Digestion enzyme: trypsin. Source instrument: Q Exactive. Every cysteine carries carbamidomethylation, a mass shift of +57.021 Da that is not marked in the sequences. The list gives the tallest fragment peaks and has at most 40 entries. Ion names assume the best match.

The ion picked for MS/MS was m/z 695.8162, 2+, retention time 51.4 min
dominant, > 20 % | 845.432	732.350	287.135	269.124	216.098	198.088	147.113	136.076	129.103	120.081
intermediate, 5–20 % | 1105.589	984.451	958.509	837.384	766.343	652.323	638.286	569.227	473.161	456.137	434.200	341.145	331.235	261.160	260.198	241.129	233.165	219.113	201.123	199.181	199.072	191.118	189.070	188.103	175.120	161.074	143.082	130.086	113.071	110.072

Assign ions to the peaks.
175.120 → y_1
638.286 → y_5
766.343 → y_6
837.384 → y_7
984.451 → y_8
189.070 → b_2
161.074 → a_2
120.081 → imm. F
136.076 → imm. Y

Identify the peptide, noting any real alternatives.
GMAFFAQGDYQR
ID confidence: high, 99%
Alternative assignments: -
Probable second peptide in the scan: NTAFLIGNDDAIK, charge 2, m/z 696.36; its peaks: y_1 147.113, b_2 216.098, y_2 260.198, b_3 287.135, y_3 331.235, b_4 434.200, y_7 732.350, y_8 845.432, y_10 1105.589